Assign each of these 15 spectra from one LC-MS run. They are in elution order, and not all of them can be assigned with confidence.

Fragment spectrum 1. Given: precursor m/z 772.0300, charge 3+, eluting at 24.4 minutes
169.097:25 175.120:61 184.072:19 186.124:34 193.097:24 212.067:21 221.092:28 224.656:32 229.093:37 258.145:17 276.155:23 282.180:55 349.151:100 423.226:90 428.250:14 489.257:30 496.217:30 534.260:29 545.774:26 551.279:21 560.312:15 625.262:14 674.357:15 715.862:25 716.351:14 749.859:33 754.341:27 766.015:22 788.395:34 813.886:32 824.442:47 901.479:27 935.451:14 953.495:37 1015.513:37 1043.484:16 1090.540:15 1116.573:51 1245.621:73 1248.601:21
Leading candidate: NNTDN(deam)KGASYGTHENYLMKR
Est. probability: 0.45
Lower-ranked matches: NNTDNKGASYGTHENYLMKR with an M+1 precursor (confidence 0.45)
The 1 Da shift has two readings: isotope or deamidation.
Source protein: Depupylase/deamidase Dop (dop, A0ABY6IHC8)
Taxon: Streptomyces peucetius
Labelled peaks for the first candidate: 175.120 y1, 212.067 b2-NH3, 229.093 b2, 545.774 y8 2+, 749.859 y12 2+, 766.015 p-H2O 3+, 813.886 y14 2+, 824.442 y6, 935.451 y16 2+, 953.495 y7, 1043.484 y18 2+, 1090.540 y8, 1248.601 y10

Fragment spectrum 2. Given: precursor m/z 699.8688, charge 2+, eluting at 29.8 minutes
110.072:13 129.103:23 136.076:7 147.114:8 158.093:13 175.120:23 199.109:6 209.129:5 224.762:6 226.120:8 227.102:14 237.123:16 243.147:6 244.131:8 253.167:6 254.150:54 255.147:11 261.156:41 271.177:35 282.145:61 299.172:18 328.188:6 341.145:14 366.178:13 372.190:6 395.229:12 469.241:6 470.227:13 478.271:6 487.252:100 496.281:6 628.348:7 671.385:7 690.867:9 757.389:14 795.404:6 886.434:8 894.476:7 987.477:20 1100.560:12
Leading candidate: (cam)-QLITEGGGVPENK
Est. probability: 0.35
Labelled peaks: 129.103 y1-H2O, 147.114 y1, 158.093 a1, 199.109 int PE-CO, 227.102 int PE, 243.147 y2-H2O, 244.131 y2-NH3, 254.150 int GVP, 261.156 y2, 271.177 a2, 282.145 b2-NH3, 299.172 b2, 341.145 int PEN, 372.190 y3-H2O, 395.229 b3-NH3, 469.241 y4-H2O, 470.227 y4-NH3, 487.252 y4, 496.281 b4-NH3, 690.867 p-H2O 2+, 757.389 y8, 795.404 b8-H2O, 886.434 y9, 894.476 b9-H2O, 987.477 y10, 1100.560 y11

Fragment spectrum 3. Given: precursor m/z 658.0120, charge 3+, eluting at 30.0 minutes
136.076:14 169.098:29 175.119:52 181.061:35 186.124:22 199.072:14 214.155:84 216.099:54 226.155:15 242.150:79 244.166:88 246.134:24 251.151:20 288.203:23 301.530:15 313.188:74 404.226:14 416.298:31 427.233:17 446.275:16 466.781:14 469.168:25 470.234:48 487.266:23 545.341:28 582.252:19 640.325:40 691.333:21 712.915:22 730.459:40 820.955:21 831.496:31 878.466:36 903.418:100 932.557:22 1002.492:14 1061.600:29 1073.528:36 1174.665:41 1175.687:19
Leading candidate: SQDSEHLLETTGKELRK with an M+1 precursor
Est. probability: 0.99
Cleavages seen: 8 of 16
Labelled peaks: 199.072 b2-NH3, 216.099 b2, 416.298 y3, 466.781 y8 2+, 469.168 int DSEH, 545.341 y4, 712.915 y12 2+, 730.459 y6, 820.955 y14 2+, 878.466 y15 2+, 932.557 y8, 1061.600 y9

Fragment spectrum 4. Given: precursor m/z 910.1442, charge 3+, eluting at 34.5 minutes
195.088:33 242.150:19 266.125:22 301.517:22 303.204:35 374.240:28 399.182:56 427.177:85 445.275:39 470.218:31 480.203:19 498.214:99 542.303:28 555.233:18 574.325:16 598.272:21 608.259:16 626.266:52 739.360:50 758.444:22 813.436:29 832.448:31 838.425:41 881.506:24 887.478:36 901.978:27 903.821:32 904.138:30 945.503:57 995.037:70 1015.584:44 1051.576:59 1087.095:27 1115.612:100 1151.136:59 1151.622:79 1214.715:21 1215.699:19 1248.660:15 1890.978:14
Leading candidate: TMGHAGAIVSGSSGTAQAKKEALEAAGVK with an M+1 precursor
Est. probability: 0.99
Cleavages seen: 17 of 28
Labelled peaks: 195.088 int GH, 242.150 int GAI, 266.125 int GHA, 303.204 y3, 374.240 y4, 399.182 a4, 427.177 b4, 445.275 y5, 470.218 a5, 480.203 b5-H2O, 498.214 b5, 555.233 b6, 574.325 y6, 598.272 b14-H2O 2+, 608.259 b7-H2O, 626.266 b7, 739.360 b8, 758.444 y8, 813.436 y26 3+, 832.448 y27 3+, 838.425 b9, 887.478 y9, 901.978 y19 2+, 903.821 p-H2O 3+, 904.138 p-NH3 3+, 945.503 y20 2+, 995.037 y21 2+, 1015.584 y10, 1051.576 y22 2+, 1087.095 y23 2+, 1115.612 y24 2+, 1151.136 y25 2+, 1214.715 y12

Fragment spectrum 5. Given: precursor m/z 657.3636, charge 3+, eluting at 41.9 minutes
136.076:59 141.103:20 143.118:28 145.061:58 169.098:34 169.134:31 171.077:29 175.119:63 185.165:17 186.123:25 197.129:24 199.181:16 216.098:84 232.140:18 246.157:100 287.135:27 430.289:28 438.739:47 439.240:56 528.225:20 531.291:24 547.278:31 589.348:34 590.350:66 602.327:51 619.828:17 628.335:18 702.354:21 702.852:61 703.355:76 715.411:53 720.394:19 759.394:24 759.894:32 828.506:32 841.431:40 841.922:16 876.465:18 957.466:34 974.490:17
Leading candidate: ALGRAEETEK(cam)LIAGIDAR
Est. probability: 0.35
Labelled peaks: 175.119 y1, 246.157 y2, 531.291 y5, 602.327 y6, 619.828 b11-NH3 2+, 628.335 b11 2+, 715.411 y7, 720.394 b13 2+, 957.466 b9

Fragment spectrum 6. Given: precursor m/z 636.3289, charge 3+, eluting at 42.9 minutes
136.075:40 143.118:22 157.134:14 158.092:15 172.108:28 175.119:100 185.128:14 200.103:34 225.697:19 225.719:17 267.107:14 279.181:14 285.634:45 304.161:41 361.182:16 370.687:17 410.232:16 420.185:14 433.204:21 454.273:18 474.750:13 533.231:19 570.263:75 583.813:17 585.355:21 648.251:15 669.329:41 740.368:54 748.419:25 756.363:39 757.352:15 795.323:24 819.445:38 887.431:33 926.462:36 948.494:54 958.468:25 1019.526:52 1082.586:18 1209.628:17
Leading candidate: IARPFYAEAFAVHEER with an M+1 precursor
Est. probability: 0.99
Cleavages seen: 12 of 15
Labelled peaks: 136.075 imm Y, 157.134 a2, 158.092 y1-NH3, 175.119 y1, 185.128 b2, 267.107 int HE, 285.634 y4 2+, 304.161 y2, 370.687 y6 2+, 410.232 b7 2+, 433.204 y3, 474.750 b8 2+, 570.263 y4, 585.355 b5, 669.329 y5, 740.368 y6, 748.419 b6, 819.445 b7, 887.431 y7, 948.494 b8, 958.468 y8, 1019.526 b9

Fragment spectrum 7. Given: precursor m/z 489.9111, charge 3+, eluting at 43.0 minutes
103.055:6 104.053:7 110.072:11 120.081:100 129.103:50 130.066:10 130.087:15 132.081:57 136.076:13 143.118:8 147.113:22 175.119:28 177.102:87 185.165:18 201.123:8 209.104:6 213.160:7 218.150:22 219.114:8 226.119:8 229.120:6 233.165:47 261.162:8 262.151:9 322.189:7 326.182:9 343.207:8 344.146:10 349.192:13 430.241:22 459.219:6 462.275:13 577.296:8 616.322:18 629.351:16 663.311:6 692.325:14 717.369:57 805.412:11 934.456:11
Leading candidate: (cam)-FSNKEIDDLMAK
Est. probability: 0.55
Lower-ranked matches: FSNK(cam)EIDDLMAK (confidence 0.15)
The fragments leave the site open.
Labelled peaks for the first candidate: 104.053 imm M, 120.081 imm F, 129.103 y1-H2O, 130.087 y1-NH3, 147.113 y1, 177.102 a1, 201.123 y2-NH3, 218.150 y2, 229.120 int ID, 344.146 int IDD, 349.192 y3, 459.219 y8-NH3 2+, 462.275 y4, 577.296 y5, 663.311 b5, 692.325 y6, 805.412 y7, 934.456 y8

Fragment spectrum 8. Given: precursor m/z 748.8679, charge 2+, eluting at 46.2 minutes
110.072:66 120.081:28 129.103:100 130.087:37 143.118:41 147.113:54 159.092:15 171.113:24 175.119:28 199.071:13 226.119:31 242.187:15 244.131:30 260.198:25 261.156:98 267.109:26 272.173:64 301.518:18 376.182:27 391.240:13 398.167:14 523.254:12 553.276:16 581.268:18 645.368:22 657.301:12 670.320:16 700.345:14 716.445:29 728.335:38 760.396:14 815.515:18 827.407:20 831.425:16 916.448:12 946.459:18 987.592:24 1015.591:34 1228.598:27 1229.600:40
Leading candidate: VASDAHFVFFN(deam)NK
Est. probability: 0.95
Precursor error: +7.8 ppm
Cleavages seen: 8 of 12
Source protein: TerD family protein (OGH68_16525, A0ABY6IAE5)
Taxon: Streptomyces peucetius
Labelled peaks: 110.072 imm H, 120.081 imm F, 129.103 y1-H2O, 130.087 y1-NH3, 143.118 a2, 147.113 y1, 171.113 b2, 244.131 y2-NH3, 261.156 y2, 376.182 y3, 523.254 y4, 553.276 a6, 581.268 b6, 670.320 y5, 700.345 a7, 728.335 b7, 827.407 b8, 916.448 y7

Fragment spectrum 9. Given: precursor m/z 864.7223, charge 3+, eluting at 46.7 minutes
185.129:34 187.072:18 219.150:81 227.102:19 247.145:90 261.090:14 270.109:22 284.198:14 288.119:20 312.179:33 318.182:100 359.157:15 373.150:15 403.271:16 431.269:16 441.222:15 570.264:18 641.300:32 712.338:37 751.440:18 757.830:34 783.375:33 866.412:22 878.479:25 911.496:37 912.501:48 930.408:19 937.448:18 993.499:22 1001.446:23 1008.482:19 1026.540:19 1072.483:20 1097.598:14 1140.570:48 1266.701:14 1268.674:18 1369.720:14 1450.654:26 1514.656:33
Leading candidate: FVALMEAGEEPESEAAM(ox)AAAEEHR with an M+1 precursor
Est. probability: 0.99
Cleavages seen: 13 of 23
Labelled peaks: 185.129 int AL, 187.072 int GE, 219.150 a2, 227.102 int EP, 247.145 b2, 261.090 int ME, 270.109 int SEA-H2O, 284.198 int VAL, 288.119 int SEA, 312.179 y2, 318.182 b3, 359.157 int SEAA, 403.271 a4, 431.269 b4, 441.222 y3, 570.264 y4, 641.300 y5, 712.338 y6, 757.830 y14 2+, 783.375 y7, 866.412 y8-CH4SO, 930.408 y8, 937.448 y9-CH4SO, 1001.446 y9, 1008.482 y10-CH4SO, 1072.483 y10, 1450.654 y14-CH4SO, 1514.656 y14

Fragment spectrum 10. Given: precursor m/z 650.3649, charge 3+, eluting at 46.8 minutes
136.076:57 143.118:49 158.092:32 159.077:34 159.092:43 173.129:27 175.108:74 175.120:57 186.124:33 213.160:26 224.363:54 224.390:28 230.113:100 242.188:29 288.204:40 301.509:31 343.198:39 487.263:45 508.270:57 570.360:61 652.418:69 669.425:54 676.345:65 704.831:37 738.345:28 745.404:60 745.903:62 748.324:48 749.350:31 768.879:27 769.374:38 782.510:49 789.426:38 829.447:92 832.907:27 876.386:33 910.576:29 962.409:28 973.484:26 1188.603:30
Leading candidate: no confident match

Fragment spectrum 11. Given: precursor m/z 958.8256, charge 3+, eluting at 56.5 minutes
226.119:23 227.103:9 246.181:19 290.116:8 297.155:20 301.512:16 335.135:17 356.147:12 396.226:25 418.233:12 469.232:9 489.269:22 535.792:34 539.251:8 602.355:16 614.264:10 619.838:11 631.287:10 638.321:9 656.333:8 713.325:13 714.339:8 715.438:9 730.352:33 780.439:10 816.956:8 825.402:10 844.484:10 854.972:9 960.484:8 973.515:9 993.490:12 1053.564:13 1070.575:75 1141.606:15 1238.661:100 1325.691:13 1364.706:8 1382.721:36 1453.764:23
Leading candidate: GNYPQAVSIEGTSVAGSPSPEELLAGDVK with an M+2 precursor
Est. probability: 0.90
Cleavages seen: 11 of 28
Labelled peaks: 226.119 int PQ, 227.103 int PE, 246.181 y2, 297.155 int PQA, 335.135 b3, 356.147 int PEE, 396.226 int PQAV, 418.233 y4, 469.232 int PEEL, 489.269 y5, 535.792 y10 2+, 602.355 y6, 614.264 b6-NH3, 631.287 b6, 713.325 b7-NH3, 715.438 y7, 730.352 b7, 844.484 y8, 973.515 y9, 1053.564 y10-NH3, 1070.575 y10

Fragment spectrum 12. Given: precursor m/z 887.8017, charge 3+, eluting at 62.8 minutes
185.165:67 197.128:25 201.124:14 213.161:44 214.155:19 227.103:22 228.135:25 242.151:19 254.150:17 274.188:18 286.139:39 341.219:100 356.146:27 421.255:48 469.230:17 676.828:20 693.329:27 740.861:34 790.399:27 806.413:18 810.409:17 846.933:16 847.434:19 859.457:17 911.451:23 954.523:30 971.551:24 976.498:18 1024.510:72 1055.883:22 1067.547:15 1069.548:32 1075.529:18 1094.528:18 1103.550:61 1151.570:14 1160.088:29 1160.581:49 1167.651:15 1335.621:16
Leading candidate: IVQLGTPEEIVGAPADDYVRDFVR with an M+2 precursor
Est. probability: 0.99
Cleavages seen: 13 of 23
Source protein: Glycine betaine/L-proline ABC transporter ATP-binding protein (OGH68_22455, A0ABY6IDD2)
Taxon: Streptomyces peucetius
Labelled peaks: 185.165 a2, 213.161 b2, 214.155 int QL-CO, 227.103 int PE, 228.135 int VQ, 242.151 int QL, 274.188 y2, 341.219 b3, 356.146 int PEE, 421.255 y3, 469.230 int PEEI, 676.828 y11 2+, 740.861 y13 2+, 790.399 y14 2+, 846.933 y15 2+, 847.434 y15 2+ isotope, 911.451 y16 2+, 954.523 y7, 1024.510 y18 2+, 1069.548 y8, 1094.528 y20-H2O 2+, 1103.550 y20 2+, 1151.570 y21-NH3 2+, 1160.088 y21 2+, 1160.581 y21 2+ isotope, 1335.621 y11-NH3

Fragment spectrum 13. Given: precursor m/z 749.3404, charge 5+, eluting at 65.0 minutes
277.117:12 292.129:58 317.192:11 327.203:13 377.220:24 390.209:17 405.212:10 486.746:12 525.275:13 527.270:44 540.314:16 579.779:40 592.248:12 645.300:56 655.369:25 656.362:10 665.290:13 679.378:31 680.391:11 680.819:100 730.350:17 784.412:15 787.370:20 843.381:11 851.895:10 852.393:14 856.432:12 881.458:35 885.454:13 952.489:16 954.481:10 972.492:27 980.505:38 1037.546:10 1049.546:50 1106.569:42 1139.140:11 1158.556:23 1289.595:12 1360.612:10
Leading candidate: YGAIEMLDAMAHDGLTDSFENVAMGESTEKHNTR with an M+2 precursor
Est. probability: 0.85
Cleavages seen: 15 of 33
Labelled peaks: 277.117 int FE, 292.129 b3, 377.220 a4, 390.209 y3, 405.212 b4, 486.746 y8 2+, 527.270 y4, 579.779 y10 2+, 645.300 y11 2+, 655.369 y5, 665.290 b6, 680.819 y12 2+, 730.350 y13 2+, 784.412 y6, 787.370 y14 2+, 843.381 y15-NH3 2+, 851.895 y15 2+, 852.393 y15 2+ isotope, 885.454 y7, 954.481 y8-H2O, 972.492 y8, 1158.556 y10, 1289.595 y11, 1360.612 y12

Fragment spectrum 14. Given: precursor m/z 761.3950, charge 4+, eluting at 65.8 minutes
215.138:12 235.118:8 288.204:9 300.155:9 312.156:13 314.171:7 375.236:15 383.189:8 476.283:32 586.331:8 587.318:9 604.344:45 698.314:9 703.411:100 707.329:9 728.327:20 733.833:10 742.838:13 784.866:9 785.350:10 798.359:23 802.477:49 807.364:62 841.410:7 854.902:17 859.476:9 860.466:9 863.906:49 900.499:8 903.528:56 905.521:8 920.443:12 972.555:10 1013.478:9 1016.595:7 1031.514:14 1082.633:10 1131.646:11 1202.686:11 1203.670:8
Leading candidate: GTPHEEGRDYLGTAELIADLTVVQTSLR with an M+1 precursor
Est. probability: 0.99
Cleavages seen: 14 of 27
Labelled peaks: 215.138 int LT, 235.118 int PH, 288.204 y2, 300.155 int IAD, 314.171 int AEL, 375.236 y3, 476.283 y4, 586.331 y5-H2O, 587.318 y5-NH3, 604.344 y5, 698.314 b13-H2O 2+, 703.411 y6, 707.329 b13 2+, 733.833 b14-H2O 2+, 742.838 b14 2+, 798.359 b15-H2O 2+, 802.477 y7, 807.364 b15 2+, 854.902 b16-H2O 2+, 863.906 b16 2+, 903.528 y8, 920.443 b17 2+, 1013.478 b19 2+, 1016.595 y9, 1131.646 y10, 1202.686 y11

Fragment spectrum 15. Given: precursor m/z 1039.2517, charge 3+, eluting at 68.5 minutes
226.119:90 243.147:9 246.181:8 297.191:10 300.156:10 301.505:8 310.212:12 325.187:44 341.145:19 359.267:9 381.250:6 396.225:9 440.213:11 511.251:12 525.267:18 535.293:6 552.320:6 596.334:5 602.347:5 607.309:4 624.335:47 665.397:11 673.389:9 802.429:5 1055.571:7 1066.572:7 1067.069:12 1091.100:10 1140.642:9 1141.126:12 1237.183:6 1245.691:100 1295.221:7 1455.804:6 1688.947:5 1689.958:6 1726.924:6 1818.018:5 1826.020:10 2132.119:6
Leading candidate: ALDPQVPIVAGNIVAAEGVRDLIEAGADIVK with an M+2 precursor
Est. probability: 0.90
Cleavages seen: 14 of 30
Labelled peaks: 226.119 int PQ, 246.181 y2, 300.156 b3, 310.212 int VPI, 325.187 int PQV, 341.145 int DPQ, 359.267 y3, 381.250 int PIVA, 440.213 int DPQV, 525.267 b5, 602.347 y6, 607.309 b6-NH3, 624.335 b6, 673.389 y7, 802.429 y8, 1055.571 y21 2+, 1091.100 y22 2+, 1140.642 y23 2+, 1237.183 y25-NH3 2+, 1245.691 y25 2+, 1295.221 y26 2+, 1455.804 y14, 1726.924 y17, 1826.020 y18

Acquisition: This one is from Streptomyces peucetius subsp. caesius. Peptides were generated by digestion with trypsin. The mass spectrometer used was Q Exactive HF, with HCD as the fragmentation method.